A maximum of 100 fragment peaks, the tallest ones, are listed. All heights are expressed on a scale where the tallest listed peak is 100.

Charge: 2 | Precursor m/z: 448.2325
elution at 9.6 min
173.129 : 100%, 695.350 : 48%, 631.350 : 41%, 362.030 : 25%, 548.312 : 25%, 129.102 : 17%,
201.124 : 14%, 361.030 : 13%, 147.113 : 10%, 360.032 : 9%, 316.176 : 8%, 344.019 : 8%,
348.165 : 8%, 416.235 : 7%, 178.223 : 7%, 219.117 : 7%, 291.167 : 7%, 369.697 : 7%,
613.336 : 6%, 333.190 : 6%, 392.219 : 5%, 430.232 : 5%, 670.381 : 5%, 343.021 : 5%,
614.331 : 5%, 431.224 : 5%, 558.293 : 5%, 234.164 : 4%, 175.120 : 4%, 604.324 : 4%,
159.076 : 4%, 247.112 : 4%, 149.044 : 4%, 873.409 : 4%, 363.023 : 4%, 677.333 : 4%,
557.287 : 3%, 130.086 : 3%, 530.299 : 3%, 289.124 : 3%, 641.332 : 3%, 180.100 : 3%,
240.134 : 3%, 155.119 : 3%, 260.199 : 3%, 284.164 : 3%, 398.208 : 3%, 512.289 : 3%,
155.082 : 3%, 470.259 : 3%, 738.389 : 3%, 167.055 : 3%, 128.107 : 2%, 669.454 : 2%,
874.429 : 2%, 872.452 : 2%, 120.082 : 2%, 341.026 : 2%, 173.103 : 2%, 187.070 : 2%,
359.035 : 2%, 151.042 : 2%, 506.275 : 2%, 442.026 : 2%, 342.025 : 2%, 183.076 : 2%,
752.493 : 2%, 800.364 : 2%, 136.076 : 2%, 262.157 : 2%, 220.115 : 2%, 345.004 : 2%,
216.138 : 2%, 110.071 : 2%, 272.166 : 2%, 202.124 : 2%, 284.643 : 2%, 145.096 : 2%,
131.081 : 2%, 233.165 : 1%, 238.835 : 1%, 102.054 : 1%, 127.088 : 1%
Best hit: SIM[+15.9949]VGTGSK
Match confidence: 0.95
Theoretical neutral mass: 894.4481 Da | Matched intensity: 52% | Bond coverage: 5 of 8
Ions assigned: {"130.086": "y1-17", "147.113": "y1", "173.129": "a2", "201.124": "b2", "216.138": "y2-18", "247.112": "int. M[+15.9949]V", "284.164": "b3-64", "291.167": "y3", "348.165": "b3", "392.219": "y4", "416.235": "prec-64^2+", "431.224": "y5-18", "530.299": "y6-18", "548.312": "y6", "631.350": "y7-64", "677.333": "y7-18", "695.350": "y7"}

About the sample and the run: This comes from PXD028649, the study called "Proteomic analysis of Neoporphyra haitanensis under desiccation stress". The sample was obtained from Pyropia haitanensis. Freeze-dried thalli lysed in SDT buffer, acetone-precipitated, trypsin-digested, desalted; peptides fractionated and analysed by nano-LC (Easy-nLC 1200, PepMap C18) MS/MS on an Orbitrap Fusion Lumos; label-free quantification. Recorded for this sample: material: thalli; treatment: desiccation to 5% relative water content. Protein cleavage by trypsin. Acquisition: HCD on Orbitrap Fusion Lumos.